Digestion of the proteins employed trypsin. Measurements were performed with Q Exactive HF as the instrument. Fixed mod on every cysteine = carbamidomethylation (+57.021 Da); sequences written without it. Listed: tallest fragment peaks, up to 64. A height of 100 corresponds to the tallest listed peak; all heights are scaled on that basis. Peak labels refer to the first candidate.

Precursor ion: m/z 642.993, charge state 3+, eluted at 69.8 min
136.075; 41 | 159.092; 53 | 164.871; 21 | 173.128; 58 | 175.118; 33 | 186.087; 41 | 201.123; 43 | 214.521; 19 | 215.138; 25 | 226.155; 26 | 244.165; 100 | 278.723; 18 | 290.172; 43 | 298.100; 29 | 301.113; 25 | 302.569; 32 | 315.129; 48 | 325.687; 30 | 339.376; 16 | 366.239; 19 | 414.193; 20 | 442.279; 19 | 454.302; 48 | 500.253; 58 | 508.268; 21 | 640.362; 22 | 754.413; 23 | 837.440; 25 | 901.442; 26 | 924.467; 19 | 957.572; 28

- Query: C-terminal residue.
  Residue: lysine (K).

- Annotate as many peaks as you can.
    159.09 W immonium
  186.09 b2
  226.16 y2-H2O
  244.17 y2
  298.10 b3-NH3
  301.11 internal NGE
  315.13 b3
  414.19 b4
  454.30 y4
  640.36 b6
  754.41 y7
  837.44 y8-CH4SO
  901.44 y8

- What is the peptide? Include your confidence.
  ANEVILAWEM[Oxidation]NGEPLPK (very high)